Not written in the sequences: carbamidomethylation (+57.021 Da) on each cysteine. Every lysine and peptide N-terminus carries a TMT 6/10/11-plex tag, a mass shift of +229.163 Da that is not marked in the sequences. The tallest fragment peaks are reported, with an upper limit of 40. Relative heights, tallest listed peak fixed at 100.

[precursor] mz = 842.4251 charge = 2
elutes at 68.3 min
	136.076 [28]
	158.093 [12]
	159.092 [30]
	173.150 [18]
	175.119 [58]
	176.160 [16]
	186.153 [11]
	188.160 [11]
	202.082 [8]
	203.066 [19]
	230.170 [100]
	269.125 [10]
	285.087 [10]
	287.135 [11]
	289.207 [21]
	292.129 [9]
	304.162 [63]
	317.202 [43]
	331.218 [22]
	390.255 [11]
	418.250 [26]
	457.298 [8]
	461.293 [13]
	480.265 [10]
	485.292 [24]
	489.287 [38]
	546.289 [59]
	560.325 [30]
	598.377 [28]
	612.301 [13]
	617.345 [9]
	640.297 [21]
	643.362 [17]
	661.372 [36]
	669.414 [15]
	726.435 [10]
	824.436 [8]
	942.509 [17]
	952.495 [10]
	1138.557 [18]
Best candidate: STAATYQADLEER
Conf.: confident
PTMs: only the fixed ones
Theoretical neutral mass: 1682.8314 Da
Precursor error: +2.5 ppm
Matched intensity: 66%
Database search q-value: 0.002
Observed mass: 1682.836 Da
Cleavage: one end was not made by the enzyme
Order not fixed by the main ion series: A8-D9, L10-E11
Identified fragments: 175.119 = y1, 304.162 = y2, 546.289 = y4, 317.202 = b1, 418.250 = b2, 489.287 = b3, 560.325 = b4, 661.372 = b5, 824.436 = b6, 952.495 = b7, 1138.557 = b9, 158.093 = y1-NH3, 287.135 = y2-NH3, 643.362 = b5-H2O, 289.207 = a1, 390.255 = a2, 461.293 = a3, 292.129 = int YQ, 136.076 = Y immonium, 230.170 = tag ion

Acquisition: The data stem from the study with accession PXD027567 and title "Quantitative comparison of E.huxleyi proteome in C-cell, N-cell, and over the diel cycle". Source species: Emiliania huxleyi. Digested with trypsin. MS/MS on Q Exactive HF, fragmentation by HCD.